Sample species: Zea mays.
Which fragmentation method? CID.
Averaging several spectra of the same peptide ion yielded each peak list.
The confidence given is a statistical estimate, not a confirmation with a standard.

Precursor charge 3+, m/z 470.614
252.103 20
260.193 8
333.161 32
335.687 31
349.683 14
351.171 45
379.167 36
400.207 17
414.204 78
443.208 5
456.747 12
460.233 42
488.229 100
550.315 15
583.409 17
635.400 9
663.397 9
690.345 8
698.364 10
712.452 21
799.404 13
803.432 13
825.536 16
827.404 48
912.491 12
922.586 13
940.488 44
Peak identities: {"260.193": "y2 +IK", "583.409": "y5 +LPL", "712.452": "y6 +E", "825.536": "y7 +L", "922.586": "y8 +P", "252.103": "b2 +HN", "351.171": "b3 +V", "488.229": "b4 +H", "698.364": "b6 +PL", "349.683": "b6 2+", "827.404": "b7 +E", "414.204": "b7 2+", "940.488": "b8 +L", "333.161": "b3-H2O", "460.233": "a4", "799.404": "a7", "912.491": "a8", "550.315": "internal-PLELP", "663.397": "internal-PLELPL"}
Top candidate: HNVHPLELPLIK
Confidence in the match: high
Modified residues: none
Elemental formula: C66H108N18O16
Stretches of unproven order: H1-N2, P9-L10, I11-K12